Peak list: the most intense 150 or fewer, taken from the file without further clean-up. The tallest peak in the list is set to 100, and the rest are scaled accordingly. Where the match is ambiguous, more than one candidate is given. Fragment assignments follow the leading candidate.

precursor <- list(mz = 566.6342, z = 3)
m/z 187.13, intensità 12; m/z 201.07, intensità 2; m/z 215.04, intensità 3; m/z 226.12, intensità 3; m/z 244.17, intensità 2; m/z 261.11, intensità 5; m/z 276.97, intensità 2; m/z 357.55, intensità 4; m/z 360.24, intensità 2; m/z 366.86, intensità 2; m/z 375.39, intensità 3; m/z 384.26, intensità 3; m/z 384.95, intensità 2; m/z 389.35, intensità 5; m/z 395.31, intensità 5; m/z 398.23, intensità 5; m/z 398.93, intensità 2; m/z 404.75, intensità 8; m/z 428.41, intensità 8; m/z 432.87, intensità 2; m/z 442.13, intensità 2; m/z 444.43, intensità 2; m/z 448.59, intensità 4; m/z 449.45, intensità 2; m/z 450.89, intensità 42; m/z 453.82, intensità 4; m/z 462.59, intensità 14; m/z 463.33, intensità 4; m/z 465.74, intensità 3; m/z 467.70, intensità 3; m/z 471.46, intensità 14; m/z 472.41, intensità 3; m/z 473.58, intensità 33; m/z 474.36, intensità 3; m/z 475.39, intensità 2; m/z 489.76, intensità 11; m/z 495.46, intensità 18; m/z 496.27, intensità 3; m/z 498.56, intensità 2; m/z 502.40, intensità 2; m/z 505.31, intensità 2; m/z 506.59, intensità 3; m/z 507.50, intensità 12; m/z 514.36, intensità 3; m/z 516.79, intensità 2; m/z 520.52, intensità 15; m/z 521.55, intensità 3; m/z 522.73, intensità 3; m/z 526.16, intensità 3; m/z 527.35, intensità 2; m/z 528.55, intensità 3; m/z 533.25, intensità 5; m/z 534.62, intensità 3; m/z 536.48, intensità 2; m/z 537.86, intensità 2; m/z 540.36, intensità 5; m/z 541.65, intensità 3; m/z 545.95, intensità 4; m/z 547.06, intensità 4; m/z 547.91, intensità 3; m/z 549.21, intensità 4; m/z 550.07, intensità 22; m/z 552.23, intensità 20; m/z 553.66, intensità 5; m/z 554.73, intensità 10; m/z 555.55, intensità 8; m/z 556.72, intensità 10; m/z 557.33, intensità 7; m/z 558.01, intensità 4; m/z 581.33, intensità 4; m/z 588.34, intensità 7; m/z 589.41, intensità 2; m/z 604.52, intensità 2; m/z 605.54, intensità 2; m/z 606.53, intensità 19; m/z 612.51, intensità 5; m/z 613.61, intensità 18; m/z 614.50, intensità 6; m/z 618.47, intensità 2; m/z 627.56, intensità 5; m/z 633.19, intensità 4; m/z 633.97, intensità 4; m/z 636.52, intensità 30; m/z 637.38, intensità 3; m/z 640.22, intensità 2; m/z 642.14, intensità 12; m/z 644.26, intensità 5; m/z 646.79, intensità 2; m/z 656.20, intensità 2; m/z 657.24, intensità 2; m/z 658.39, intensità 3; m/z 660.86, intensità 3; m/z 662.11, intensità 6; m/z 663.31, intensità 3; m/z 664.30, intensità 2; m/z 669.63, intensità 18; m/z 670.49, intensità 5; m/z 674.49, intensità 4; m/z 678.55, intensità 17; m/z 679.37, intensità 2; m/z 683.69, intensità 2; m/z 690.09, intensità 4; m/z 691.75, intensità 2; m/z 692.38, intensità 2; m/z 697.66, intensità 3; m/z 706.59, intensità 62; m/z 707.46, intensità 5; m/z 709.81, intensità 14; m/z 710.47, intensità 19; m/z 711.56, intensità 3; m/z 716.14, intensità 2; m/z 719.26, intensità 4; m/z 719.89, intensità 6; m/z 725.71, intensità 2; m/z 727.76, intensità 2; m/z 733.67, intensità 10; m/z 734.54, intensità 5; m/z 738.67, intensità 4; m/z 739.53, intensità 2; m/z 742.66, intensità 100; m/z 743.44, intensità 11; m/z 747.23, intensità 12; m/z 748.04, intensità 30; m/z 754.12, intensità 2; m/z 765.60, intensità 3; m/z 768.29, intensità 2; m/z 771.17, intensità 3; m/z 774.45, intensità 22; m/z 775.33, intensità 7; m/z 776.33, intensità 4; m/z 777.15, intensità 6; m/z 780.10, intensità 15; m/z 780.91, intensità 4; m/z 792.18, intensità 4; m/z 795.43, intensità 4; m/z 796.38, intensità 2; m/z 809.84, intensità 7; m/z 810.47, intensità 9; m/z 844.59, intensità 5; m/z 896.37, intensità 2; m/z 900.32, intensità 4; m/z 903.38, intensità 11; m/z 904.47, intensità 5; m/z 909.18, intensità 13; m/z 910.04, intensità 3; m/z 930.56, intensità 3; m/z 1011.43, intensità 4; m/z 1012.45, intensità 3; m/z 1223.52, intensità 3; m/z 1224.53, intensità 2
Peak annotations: 742.66 -> y12++, 473.58 -> y4, 774.45 -> y6, 710.47 -> b12-H2O++, 495.46 -> y12+++, 613.61 -> b10++ or y10++, 678.55 -> y11++, 462.59 -> b8++, 187.13 -> a2, 903.38 -> y7, 588.34 -> y5, 775.33 -> y6 iso1, 904.47 -> y7 iso1, 261.11 -> y2, 795.43 -> b7, 215.04 -> b2, 658.39 -> b6, 360.24 -> y3, 589.41 -> y5 iso1, 796.38 -> b7 iso1
Putative IDs:
  TIKEVSHEWDLVNK (confidence 99%)
Theoretical neutral mass: 1696.8784 Da
Matched intensity: 28%
Cleavages seen: 9 of 13
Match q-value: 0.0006
Species: Pisum sativum
Order taken from the database: T1-I2, E4-S6, N13-K14

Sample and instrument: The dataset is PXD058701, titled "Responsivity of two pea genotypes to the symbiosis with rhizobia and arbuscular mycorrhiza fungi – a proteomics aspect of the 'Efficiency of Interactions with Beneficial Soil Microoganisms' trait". Species: Lathyrus oleraceus. Conditions of this sample: strain: k-3358 (low responsive); material: root; treatment: Rhizobium leguminosarum bv. viciae RCAM 1026 + arbuscular mycorrhizal fungi; time: 4 weeks growth; medium: non-sterile soil. Proteins were digested with trypsin. Peptides were fragmented with CID and the spectra were recorded on LTQ Orbitrap. Fragment masses are of low resolution, good to about 0.5 m/z.